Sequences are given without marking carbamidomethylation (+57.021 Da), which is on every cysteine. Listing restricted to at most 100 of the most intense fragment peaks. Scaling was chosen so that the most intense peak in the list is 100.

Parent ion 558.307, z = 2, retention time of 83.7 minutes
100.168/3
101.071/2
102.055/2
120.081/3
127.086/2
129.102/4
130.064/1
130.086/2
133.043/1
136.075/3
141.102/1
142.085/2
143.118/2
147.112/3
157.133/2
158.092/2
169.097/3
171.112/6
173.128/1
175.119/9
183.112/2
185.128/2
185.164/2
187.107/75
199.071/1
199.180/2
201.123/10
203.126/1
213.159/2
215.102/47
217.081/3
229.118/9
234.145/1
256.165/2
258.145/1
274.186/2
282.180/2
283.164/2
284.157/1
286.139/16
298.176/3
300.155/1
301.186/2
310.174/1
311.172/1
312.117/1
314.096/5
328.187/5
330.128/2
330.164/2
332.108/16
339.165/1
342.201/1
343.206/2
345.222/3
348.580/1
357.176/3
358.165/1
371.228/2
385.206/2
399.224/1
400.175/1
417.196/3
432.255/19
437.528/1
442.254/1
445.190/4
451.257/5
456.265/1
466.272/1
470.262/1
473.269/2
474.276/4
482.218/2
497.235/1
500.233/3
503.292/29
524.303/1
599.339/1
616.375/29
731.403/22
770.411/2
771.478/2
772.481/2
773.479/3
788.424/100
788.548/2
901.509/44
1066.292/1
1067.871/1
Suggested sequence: DVIGDLASAVR
Probability: 99%
Could also be: n/a
Modified residues: none; Share of listed intensity explained: 78%; Precursor neutral mass: 1114.599 Da; Order taken from the database: D1-V2
Fragment assignments: y1 175.12, y2 274.19, y3 345.22, y4 432.26, y5 503.29, y6 616.38, y7 731.40, y8 788.42, y9 901.51, y9^2 451.26, b2 215.10, b3 328.19, b4 385.21, b5 500.23, y1-NH3 158.09, y8-H2O 770.41, y9-H2O^2 442.25, b3-H2O 310.17, b5-H2O 482.22, a2 187.11, IG-CO internal 143.12, LA-CO internal 157.13, IG internal 171.11, LA internal 185.13, VI-CO internal 185.16, DL-CO internal 201.12, VI internal 213.16, DL internal 229.12, SAV internal 258.15, IGD internal 286.14, DLA internal 300.16, GDLA internal 357.18, IGDL internal 399.22

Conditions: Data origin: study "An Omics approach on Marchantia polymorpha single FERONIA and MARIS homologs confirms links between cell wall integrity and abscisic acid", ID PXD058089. The sample was sourced from Marchantia polymorpha. Sample details: run type: fraction series; material: thallus with rhizoids; pooled conditions: Tak-1, Tak-2, Mpfer-1, Mpmri-1; extract: strong cation exchange fractionation; fraction: SCX fraction 5. Digestion enzyme: trypsin. MS2 spectra: HCD, acquired on Q Exactive Plus.